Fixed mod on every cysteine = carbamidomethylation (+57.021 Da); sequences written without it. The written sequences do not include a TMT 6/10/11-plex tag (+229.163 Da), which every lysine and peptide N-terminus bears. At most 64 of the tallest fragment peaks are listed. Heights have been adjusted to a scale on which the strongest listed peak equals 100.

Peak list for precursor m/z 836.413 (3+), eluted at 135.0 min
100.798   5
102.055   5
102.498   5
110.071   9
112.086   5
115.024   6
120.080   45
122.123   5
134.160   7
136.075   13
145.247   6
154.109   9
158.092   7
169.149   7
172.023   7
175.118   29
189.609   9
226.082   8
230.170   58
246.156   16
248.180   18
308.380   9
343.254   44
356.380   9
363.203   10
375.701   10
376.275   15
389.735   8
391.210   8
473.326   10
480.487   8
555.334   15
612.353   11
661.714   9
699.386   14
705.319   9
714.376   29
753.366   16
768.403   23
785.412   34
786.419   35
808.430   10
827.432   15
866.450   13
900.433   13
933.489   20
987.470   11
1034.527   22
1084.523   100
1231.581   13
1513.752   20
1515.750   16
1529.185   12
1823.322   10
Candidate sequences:
1. LPDGSSFTNQFPSDAPLEEAR, probability 99%
PTMs: only the fixed ones; Calculated mass: 2506.2179 Da; Explained intensity: 62%; Bonds covered: 15 of 20; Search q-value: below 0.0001; Species: Felis catus; Residues whose order the peaks leave open: P2-D3, N9-Q10, P16-E19
Interpreted peaks:
175.12  y1+
246.16  y2+
714.38  y6+
785.41  y7+
900.43  y8+
987.47  y9+
1084.52  y10+
1231.58  y11+
343.25  b1+
555.33  b3+
612.35  b4+
699.39  b5+
786.42  b6+
933.49  b7+
1034.53  b8+
158.09  y1-NH3+
768.40  b6-H2O+
102.06  imm(E)
112.09  imm(R-NH3)
120.08  imm(F)
230.17  whole tag

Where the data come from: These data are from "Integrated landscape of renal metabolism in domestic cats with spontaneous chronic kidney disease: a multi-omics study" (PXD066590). The sample derives from Felis catus. Sample details: material: kidney cortex. The peptides result from digestion with trypsin. The instrument was Orbitrap Fusion Lumos.